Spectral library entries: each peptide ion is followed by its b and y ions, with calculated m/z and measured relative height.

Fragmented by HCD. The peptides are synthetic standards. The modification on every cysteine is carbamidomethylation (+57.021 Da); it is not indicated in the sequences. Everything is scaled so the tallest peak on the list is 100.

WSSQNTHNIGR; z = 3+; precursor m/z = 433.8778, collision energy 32
175.119:30.0% (y1)|232.140:39.0% (y2)|298.667:25.0% (y5²⁺)|345.224:33.0% (y3)|349.191:11.0% (y6²⁺)|
406.212:15.0% (y7²⁺)|459.267:100.0% (y4)|470.241:17.0% (y8²⁺)|478.204:15.0% (b8²⁺)|513.757:35.0% (y9²⁺)|
557.273:46.0% (y10²⁺)|596.326:81.0% (y5)|697.374:40.0% (y6)|811.417:57.0% (y7)|939.476:9.0% (y8)

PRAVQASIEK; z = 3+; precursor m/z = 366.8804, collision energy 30
147.113:76.0% (y1)|163.103:12.0% (b3²⁺)|254.161:48.0% (b2)|276.155:66.0% (y2)|276.666:42.0% (b5²⁺)|
325.198:58.0% (b3)|389.239:29.0% (y3)|424.267:100.0% (b4)|476.271:61.0% (y4)|547.309:51.0% (y5)|
552.325:35.0% (b5)|623.362:18.0% (b6)|675.367:24.0% (y6)

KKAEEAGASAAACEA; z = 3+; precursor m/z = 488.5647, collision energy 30
129.102:19.0% (b2²⁺)|219.098:12.0% (y2)|257.197:2.0% (b2)|328.234:2.0% (b3)|329.182:3.0% (b6²⁺)|
357.693:2.0% (b7²⁺)|379.128:14.0% (y3)|393.211:6.0% (b8²⁺)|436.727:15.0% (b9²⁺)|472.246:58.0% (b10²⁺)|
507.764:100.0% (b11²⁺)|543.283:56.0% (b12²⁺)|586.320:6.0% (b5)|623.298:27.0% (b13²⁺)|657.357:12.0% (b6)|
687.820:9.0% (b14²⁺)|714.378:5.0% (b7)|785.415:11.0% (b8)|872.447:7.0% (b9)|943.484:10.0% (b10)|
1014.521:11.0% (b11)|1085.559:19.0% (b12)